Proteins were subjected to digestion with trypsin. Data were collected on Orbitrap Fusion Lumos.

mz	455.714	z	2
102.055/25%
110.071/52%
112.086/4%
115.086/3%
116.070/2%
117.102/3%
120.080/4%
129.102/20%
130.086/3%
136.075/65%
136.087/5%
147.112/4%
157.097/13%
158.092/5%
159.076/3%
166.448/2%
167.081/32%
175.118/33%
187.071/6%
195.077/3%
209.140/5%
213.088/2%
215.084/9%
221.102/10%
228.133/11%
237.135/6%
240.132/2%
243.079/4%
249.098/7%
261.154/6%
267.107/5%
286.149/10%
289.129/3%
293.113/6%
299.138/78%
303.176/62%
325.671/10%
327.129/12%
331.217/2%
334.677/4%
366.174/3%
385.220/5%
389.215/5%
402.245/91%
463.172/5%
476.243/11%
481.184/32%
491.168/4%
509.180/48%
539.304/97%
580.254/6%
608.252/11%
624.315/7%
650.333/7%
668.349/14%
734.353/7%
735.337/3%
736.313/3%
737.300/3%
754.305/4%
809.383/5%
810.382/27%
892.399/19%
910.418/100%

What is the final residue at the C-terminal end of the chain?
Arginine, symbol R.

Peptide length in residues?
Length: 7 residues.

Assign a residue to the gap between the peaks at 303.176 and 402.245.
The gap is 99.069, which matches valine (V), residue mass 99.068.

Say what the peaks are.
y1 +R 175.118
y2 +Q 303.176
y3 +V 402.245
y4 +H 539.304
y5 +E 668.349
y5 2+ 334.677
b2 +(pyro)-QM 243.079
b4 +EH 509.180
b5 +V 608.252
b6 +Q 736.313
y1-NH3 158.092
y2-NH3 286.149
y3-NH3 385.220
y5-H2O 650.333
y5-H2O 2+ 325.671
b4-H2O 491.168
a2 215.084
a4 481.184
a5 580.254
precursor 910.418
internal-HV-CO 209.140
internal-VQ 228.133
internal-HV 237.135
internal-EH-H2O 249.098
internal-EH 267.107
internal-EHV 366.174
immonium E 102.055
immonium H 110.071
immonium R-NH3 112.086

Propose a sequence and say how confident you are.
- (pyro)-QMEHVQR - 99%

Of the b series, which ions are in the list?
b2, b4, b5 and b6.

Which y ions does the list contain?
y1, y2, y3, y4 and y5.

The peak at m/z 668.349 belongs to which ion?
The annotation at m/z 668.349 is y5, which stands for the last 5 residues (EHVQR), charge 1+.

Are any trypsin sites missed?
It has none.